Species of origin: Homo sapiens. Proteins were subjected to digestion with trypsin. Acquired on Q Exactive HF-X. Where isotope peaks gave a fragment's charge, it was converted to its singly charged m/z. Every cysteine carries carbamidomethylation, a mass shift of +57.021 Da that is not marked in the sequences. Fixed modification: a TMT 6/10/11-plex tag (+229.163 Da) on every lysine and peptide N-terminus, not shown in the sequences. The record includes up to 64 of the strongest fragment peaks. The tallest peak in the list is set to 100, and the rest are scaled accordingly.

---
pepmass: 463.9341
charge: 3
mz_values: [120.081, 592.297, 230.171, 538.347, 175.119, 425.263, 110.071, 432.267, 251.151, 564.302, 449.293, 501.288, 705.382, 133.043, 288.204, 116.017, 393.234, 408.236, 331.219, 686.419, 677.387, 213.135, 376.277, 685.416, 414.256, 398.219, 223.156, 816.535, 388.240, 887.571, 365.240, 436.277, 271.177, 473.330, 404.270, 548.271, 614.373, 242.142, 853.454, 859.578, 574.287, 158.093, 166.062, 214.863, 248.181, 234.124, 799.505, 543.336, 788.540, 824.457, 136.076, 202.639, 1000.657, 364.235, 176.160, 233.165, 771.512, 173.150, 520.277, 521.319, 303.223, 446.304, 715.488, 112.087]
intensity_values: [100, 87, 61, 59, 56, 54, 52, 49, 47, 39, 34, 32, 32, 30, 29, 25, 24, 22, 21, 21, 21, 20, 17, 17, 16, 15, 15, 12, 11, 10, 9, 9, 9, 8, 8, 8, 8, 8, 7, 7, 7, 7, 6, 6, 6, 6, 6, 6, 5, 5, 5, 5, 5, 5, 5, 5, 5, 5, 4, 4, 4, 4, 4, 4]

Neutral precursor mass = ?
With 1.00728 as the proton mass, (m/z − 1.00728) × 3 = 1388.780 Da.

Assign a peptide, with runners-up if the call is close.
TTCLFLHLR (secure)

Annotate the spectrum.
110.07 (immonium H); 112.09 (immonium R-NH3); 120.08 (immonium F); 133.04 (immonium C(cam)); 158.09 (y1-NH3); 175.12 (y1); 213.14 (y3^2+); 223.16 (int(LH-CO)); 230.17 (intact tag); 251.15 (int(LH)); 271.18 (y2-NH3); 288.20 (y2); 303.22 (a1); 331.22 (b1); 364.24 (int(LHL)); 398.22 (int(FLH)); 404.27 (a2); 408.24 (y3-NH3); 414.26 (b2-H2O); 425.26 (y3); 432.27 (b2); 521.32 (y4-NH3); 538.35 (y4); 564.30 (a3); 574.29 (b3-H2O); 592.30 (b3); 677.39 (a4); 685.42 (y5); 705.38 (b4)